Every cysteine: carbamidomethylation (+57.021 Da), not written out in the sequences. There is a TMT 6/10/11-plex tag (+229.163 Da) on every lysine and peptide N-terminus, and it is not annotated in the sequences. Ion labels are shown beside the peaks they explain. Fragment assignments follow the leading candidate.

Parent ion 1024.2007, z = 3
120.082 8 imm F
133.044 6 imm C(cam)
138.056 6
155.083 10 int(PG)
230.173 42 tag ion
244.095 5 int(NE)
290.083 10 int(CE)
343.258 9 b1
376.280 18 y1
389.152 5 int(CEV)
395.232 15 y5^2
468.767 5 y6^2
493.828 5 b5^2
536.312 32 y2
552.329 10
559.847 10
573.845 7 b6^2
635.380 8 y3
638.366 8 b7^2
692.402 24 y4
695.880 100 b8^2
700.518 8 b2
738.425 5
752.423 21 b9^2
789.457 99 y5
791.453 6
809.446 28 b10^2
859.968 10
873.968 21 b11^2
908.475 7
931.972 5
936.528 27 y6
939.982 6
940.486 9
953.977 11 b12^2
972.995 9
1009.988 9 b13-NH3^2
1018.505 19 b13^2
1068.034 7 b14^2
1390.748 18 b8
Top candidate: IKGTQCEDINECEVFPGVCK
Estimated probability: 99%
Modifications: only the fixed ones
Molecular formula: C123[13C]12H219N30[15N]3O41S3
Precursor mass error: +8.5 ppm
Cleavages seen: 17 of 19
From protein: Fibrillin-1 (Fbn1, Q61554)
Residues whose order the peaks leave open: G3-Q5

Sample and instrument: Topical application of a cactus (Notocactus ottonis) cell extract, minoxidil (positive control) or vehicle was tested for hair growth in mice. Back skin was sampled at 1, 2 and 3 weeks for TMT-based proteomics. Sample details: organism: Mus musculus; material: skin; treatment: vehicle (propylene glycol, ethanol, water); time: 1 week; fraction: 4. The protease here was trypsin. The mass spectrometer used was Q Exactive, with HCD as the fragmentation method.